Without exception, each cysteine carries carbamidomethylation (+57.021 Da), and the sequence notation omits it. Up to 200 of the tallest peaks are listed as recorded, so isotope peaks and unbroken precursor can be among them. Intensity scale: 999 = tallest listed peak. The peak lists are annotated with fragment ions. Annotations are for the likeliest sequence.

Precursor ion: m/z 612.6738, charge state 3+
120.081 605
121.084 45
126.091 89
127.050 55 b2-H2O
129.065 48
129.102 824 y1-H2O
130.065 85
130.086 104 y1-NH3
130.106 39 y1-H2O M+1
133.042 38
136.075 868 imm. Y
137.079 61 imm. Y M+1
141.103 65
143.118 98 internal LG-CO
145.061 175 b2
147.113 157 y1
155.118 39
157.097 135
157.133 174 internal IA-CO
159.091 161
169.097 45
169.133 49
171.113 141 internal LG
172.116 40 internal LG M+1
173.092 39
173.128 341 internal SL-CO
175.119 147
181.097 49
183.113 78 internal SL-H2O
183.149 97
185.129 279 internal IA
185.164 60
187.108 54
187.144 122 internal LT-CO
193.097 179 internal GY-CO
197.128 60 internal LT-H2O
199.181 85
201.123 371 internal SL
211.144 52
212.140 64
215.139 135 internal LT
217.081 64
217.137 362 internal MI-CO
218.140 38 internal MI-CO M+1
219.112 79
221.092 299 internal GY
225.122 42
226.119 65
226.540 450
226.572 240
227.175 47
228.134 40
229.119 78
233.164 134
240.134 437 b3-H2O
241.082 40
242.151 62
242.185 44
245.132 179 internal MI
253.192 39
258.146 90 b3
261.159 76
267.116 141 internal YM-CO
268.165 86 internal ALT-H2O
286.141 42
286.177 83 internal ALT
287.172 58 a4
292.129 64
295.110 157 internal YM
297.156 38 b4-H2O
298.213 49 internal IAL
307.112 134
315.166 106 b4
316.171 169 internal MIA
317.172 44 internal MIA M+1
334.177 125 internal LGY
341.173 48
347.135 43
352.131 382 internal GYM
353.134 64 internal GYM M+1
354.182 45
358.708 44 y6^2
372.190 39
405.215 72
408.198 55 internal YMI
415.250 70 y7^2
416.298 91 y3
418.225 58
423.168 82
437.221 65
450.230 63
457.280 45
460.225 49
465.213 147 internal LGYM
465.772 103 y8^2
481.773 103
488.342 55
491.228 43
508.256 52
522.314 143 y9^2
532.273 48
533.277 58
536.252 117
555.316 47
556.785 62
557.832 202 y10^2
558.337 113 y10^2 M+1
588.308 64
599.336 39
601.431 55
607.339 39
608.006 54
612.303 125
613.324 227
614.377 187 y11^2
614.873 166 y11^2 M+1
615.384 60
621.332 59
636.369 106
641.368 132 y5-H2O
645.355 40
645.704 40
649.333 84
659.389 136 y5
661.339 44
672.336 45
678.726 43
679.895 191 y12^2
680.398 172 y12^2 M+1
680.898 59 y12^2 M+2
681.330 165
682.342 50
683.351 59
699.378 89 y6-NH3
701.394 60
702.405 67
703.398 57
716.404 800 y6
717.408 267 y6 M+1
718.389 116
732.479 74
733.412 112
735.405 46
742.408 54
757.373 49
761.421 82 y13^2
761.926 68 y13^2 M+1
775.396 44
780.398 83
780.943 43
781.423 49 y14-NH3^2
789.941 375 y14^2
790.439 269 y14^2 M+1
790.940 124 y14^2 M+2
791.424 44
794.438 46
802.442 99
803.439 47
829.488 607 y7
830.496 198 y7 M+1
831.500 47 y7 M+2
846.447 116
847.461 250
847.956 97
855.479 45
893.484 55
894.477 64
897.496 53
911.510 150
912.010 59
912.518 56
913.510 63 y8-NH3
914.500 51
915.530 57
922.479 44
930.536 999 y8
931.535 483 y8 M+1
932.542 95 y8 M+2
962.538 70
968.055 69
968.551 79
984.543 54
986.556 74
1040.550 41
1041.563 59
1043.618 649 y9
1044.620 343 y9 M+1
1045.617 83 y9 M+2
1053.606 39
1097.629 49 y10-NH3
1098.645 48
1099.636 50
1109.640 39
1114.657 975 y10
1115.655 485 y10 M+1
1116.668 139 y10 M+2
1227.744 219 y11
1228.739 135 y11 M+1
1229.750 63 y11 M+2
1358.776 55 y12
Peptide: GSLGYMIALTLGNELRK
Confidence: 99%
Other candidates: none
Modifications: none; Formula: C81H138N22O24S; Calculated mass: 1834.9975 Da; Backbone bonds with an ion: 13 of 16; From protein: Carbamate kinase (Ferpe_2062, H9UF15); Location: 84-100; Protein's organism: Fervidobacterium pennivorans; Neutral mass: 1835.000 Da; Termini: one end was not made by the enzyme; Order not shown by the fragments: G1-S2, N13-E14, L15-R16

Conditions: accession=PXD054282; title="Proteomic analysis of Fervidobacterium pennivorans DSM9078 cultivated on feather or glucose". organism=Fervidobacterium pennivorans DSM 9078. Conditions of this sample: strain: DSM 9078; genome: CP003260. Digested with trypsin. The mass spectrometer used for acquisition was Orbitrap Exploris 480.